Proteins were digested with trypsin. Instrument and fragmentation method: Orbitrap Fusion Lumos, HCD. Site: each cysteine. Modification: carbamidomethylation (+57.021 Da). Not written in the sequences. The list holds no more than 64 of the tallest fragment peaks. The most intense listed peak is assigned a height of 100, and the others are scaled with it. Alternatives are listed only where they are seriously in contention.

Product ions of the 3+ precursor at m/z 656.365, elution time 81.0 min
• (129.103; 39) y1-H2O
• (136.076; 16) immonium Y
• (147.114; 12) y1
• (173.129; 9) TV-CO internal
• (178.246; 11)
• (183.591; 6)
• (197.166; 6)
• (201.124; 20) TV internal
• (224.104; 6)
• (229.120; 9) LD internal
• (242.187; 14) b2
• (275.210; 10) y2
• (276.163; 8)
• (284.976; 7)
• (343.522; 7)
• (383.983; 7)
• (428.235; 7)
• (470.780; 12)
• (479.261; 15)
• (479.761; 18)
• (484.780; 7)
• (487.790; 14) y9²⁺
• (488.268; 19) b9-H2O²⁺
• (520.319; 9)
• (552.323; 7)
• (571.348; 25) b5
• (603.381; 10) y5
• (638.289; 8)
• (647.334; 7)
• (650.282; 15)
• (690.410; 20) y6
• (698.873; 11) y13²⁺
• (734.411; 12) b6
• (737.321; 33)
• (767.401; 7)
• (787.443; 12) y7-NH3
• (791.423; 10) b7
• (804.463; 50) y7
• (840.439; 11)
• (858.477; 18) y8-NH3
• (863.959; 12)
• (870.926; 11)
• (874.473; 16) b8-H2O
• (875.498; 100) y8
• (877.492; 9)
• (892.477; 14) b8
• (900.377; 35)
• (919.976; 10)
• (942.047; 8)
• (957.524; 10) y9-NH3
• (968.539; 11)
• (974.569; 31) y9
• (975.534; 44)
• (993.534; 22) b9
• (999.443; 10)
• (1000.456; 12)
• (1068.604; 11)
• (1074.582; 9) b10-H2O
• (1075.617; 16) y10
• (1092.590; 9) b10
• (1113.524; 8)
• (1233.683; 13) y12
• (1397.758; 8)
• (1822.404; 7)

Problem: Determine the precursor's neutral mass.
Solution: The calculation (m/z − 1.00728) × 3 returns 1966.073 Da.

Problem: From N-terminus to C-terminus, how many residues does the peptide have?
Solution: It contains 18 residues.

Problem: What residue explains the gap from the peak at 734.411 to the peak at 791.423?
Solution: With a residue mass of 57.021, glycine (G) matches the gap of 57.012.

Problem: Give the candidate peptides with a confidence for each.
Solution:
  KLDTIYGTTVANSSQLKK: very strong, 99%

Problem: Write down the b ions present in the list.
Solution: b2, b5, b6, b7, b8, b9 and b10.